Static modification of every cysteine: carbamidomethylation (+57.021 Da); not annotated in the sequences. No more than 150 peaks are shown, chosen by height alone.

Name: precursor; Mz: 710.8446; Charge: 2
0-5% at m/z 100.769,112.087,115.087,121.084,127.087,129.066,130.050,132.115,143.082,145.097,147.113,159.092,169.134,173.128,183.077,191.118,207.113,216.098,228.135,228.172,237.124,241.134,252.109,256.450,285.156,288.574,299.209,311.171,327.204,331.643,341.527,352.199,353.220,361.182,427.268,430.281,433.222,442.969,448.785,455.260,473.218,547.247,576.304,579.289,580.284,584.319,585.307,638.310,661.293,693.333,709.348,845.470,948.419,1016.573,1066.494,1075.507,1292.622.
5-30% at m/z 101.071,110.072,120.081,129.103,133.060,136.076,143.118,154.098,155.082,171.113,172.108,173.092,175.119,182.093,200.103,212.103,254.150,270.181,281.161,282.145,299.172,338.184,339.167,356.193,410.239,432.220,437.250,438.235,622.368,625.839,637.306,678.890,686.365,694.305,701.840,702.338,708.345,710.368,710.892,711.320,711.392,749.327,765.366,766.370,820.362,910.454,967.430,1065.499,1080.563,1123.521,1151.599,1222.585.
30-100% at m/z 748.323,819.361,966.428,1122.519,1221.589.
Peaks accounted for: 175.119 y1, 361.182 y3, 432.220 y4, 547.247 y5, 661.293 y6, 748.323 y7, 819.361 y8, 966.428 y9, 1065.499 y10, 1122.519 y11, 1221.589 y12, 1292.622 y13, 200.103 b2, 299.172 b3, 356.193 b4, 455.260 b5, 948.419 y9-H2O, 182.093 b2-H2O, 183.077 b2-NH3, 281.161 b3-H2O, 282.145 b3-NH3, 338.184 b4-H2O, 339.167 b4-NH3, 437.250 b5-H2O, 438.235 b5-NH3, 584.319 b6-H2O, 585.307 b6-NH3, 101.071 a1, 172.108 a2, 427.268 a5, 701.840 precursor-H2O^2, 115.087 internal-AA-CO, 143.082 internal-AA, 143.118 internal-AV-CO, 171.113 internal-AV, 228.135 internal-AVG, 327.204 internal-AVGV, 112.087 R-NH3 immonium, 120.081 F immonium, 121.084 F immonium isotope, 433.222 y4 isotope, 702.338 precursor-H2O^2 isotope, 749.327 y7 isotope, 820.362 y8 isotope, 967.430 y9 isotope, 1066.494 y10 isotope, 1123.521 y11 isotope, 1222.585 y12 isotope
Best candidate: QAVGVFASNDAADR
Probability: 0.99
Mods: none
Calculated mass: 1419.6743 Da
Share of listed intensity explained: 67%
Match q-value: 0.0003
Source protein: Conserved protein (Rv3705c, I6XI06)
Residues: 109-122
Protein's organism: Mycobacterium tuberculosis

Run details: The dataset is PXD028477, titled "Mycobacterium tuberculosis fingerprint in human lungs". The study's record names Homo sapiens and Mycobacterium tuberculosis H37Rv. Sample conditions: material: exhaled breath condensate; extract: total protein, trypsin digest. Digestion enzyme: trypsin. Note that the instrument was Q Exactive HF-X.